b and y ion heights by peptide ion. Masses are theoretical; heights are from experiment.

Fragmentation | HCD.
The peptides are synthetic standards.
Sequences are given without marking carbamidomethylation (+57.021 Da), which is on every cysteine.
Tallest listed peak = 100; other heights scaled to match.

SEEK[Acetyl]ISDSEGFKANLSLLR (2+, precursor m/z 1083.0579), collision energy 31
175.119 11 y1
288.203 6 y2
346.124 6 b3
488.319 23 y4
516.230 90 b4
629.314 25 b5
715.446 20 y6
768.904 23 y14++
786.483 30 y7
825.446 7 y15++
831.373 5 b7
910.499 19 y16++
914.578 20 y8
975.021 11 y17++
1118.668 48 y10
1247.711 9 y11
1334.743 48 y12
1449.770 22 y13
1536.802 100 y14
1649.886 29 y15

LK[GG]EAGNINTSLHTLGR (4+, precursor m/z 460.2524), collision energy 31
175.119 11 y1
232.140 16 y2
243.140 7 b3++
292.169 49 y5++
345.224 21 y3
348.711 17 y6++
356.229 17 b2
392.227 35 y7++
420.732 6 b7++
442.751 66 y8++
446.272 66 y4
485.272 18 b3
499.773 100 y9++
556.309 33 b4
583.331 85 y5
613.330 34 b5
696.415 28 y6
727.373 72 b6
783.447 35 y7
840.457 6 b7
998.538 6 y9

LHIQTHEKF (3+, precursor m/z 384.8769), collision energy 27
166.086 100 y1
251.150 96 b2
280.645 8 y4++
294.181 15 y2
331.169 4 y5++
365.703 6 b6++
395.198 11 y6++
423.224 15 y3
430.225 13 b7++
451.740 64 y7++
492.293 9 b4
494.272 9 b8++
520.270 75 y8++
560.283 13 y4
661.330 26 y5
789.389 19 y6
902.473 4 y7

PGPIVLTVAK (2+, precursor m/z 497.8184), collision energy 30
147.113 29 y1
155.081 32 b2
218.150 15 y2
317.218 6 y3
365.218 12 b4
418.266 11 y4
420.781 100 y8++
449.292 7 y9++
464.287 18 b5
531.350 23 y5
577.371 8 b6
630.419 55 y6
678.419 5 b7
743.503 21 y7
840.555 34 y8
897.577 75 y9

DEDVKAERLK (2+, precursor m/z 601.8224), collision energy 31
147.113 14 y1
245.077 24 b2
260.197 5 y2
360.104 100 b3
372.740 10 y6++
416.298 14 y3
422.274 67 y7++
459.172 14 b4
472.228 10 b8++
479.788 48 y8++
544.309 52 y9++
545.341 19 y4
616.378 90 y5
658.304 10 b6
744.473 71 y6
843.541 19 y7
958.568 14 y8

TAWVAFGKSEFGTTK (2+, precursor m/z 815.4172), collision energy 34
147.113 59 y1
173.092 25 b2
248.160 26 y2
359.171 100 b3
385.190 8 y7++
406.230 15 y4
458.240 23 b4
551.282 15 y10++
553.298 36 y5
586.801 18 y11++
682.341 20 y6
729.375 19 y13++
769.373 49 y7
897.468 23 y8
954.489 76 y9
1101.557 64 y10
1172.595 88 y11
1271.663 31 y12

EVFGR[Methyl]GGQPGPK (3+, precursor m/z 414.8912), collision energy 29
147.113 1 y1
199.624 5 y4++
229.118 1 b2
244.166 12 y2
301.187 6 y3
398.240 22 y4
405.733 2 y8++
434.243 72 y9++
507.778 100 y10++
557.312 4 y11++
640.341 4 y7

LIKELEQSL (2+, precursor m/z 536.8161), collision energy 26
132.102 32 y1
219.134 81 y2
227.175 35 b2
347.193 13 y3
355.270 4 b3
363.723 3 b6++
427.753 16 b7++
471.269 17 b8++
476.235 7 y4
480.274 2 y8++
484.313 12 b4
589.319 2 y5
597.397 23 b5
718.362 4 y6
726.440 28 b6
846.457 100 y7
854.498 44 b7
941.530 23 b8
959.541 18 y8

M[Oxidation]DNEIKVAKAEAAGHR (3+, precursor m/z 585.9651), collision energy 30
175.119 32 y1
220.622 1 y4++
256.140 6 y5++
263.070 35 b2
312.178 5 y2
320.662 6 y6++
356.180 17 y7++
369.199 33 y3
377.113 13 b3
420.228 30 y8++
423.705 4 b7++
440.236 54 y4
455.746 29 y9++
459.223 2 b8++
505.281 34 y10++
506.155 32 b4
511.274 84 y5
523.271 9 b9++
558.790 24 b10++
569.328 54 y11++
619.239 16 b5
623.311 17 b11++
625.870 40 y12++
640.316 77 y6
658.829 4 b12++
690.391 24 y13++
694.348 7 b13++
711.353 100 y7
747.413 39 y14++
791.388 5 b15++
804.926 31 y15++
839.448 18 y8
846.403 10 b7
910.485 19 y9
917.440 16 b8
1009.554 8 y10
1045.535 2 b9
1137.649 2 y11